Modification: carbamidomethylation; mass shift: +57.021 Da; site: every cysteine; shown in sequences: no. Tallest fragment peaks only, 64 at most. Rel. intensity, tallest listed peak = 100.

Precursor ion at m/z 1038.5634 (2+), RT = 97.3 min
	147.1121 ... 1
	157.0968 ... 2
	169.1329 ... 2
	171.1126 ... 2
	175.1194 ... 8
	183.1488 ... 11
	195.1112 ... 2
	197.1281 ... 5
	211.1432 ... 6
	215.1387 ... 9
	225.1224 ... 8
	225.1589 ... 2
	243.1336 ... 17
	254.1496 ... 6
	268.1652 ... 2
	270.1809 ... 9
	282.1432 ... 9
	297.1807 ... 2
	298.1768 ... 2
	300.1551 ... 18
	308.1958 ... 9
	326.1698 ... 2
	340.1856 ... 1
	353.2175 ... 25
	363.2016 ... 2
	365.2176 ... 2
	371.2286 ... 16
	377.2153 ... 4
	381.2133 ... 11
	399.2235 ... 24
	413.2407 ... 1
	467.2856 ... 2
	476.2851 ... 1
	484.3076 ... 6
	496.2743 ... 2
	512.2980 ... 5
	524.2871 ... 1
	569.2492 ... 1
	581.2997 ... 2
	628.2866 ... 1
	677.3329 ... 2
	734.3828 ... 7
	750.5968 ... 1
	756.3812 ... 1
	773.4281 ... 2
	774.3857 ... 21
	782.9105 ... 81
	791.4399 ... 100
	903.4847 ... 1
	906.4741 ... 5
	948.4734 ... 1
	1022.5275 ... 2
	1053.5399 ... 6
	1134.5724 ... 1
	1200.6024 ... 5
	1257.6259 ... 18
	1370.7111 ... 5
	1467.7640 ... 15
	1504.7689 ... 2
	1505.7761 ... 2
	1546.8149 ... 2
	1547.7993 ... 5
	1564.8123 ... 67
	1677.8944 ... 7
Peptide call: EIGVLPPIGFFDPLGFTTR (99%)
Mods: none
Calculated mass: 2075.1092 Da
Precursor mass error: +1.5 ppm
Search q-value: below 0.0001
Protein's organism: Phaeodactylum tricornutum
Observed mass: 2075.112 Da
Residues the ladder does not order: E1-I2, P13-L14
Assigned peaks: 157.0968 [int GV], 171.1126 [int IG], 175.1194 [y1], 183.1488 [int LP-CO], 195.1112 [int PP], 211.1432 [int LP], 215.1387 [a2], 225.1224 [b2-H2O], 243.1336 [b2], 268.1652 [int PIG], 270.1809 [int IGV], 282.1432 [b3-H2O], 300.1551 [b3], 308.1958 [int LPP], 326.1698 [int DPL], 365.2176 [int PPIG], 371.2286 [a4], 377.2153 [y3], 381.2133 [b4-H2O], 399.2235 [b4], 524.2871 [y4], 581.2997 [y5], 677.3329 [int PIGFFD], 734.3828 [y13 2+], 773.4281 [y7-H2O], 782.9105 [y14 2+], 791.4399 [y7], 906.4741 [y8], 1053.5399 [y9], 1200.6024 [y10], 1257.6259 [y11], 1370.7111 [y12], 1467.7640 [y13], 1546.8149 [y14-H2O], 1547.7993 [y14-NH3], 1564.8123 [y14], 1677.8944 [y15]

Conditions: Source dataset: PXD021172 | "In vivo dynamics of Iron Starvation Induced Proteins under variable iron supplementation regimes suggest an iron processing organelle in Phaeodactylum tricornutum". Sample organism: Phaeodactylum tricornutum. Sample conditions: material: cells. Digestion enzyme: trypsin. The instrument in this experiment was Q Exactive Plus.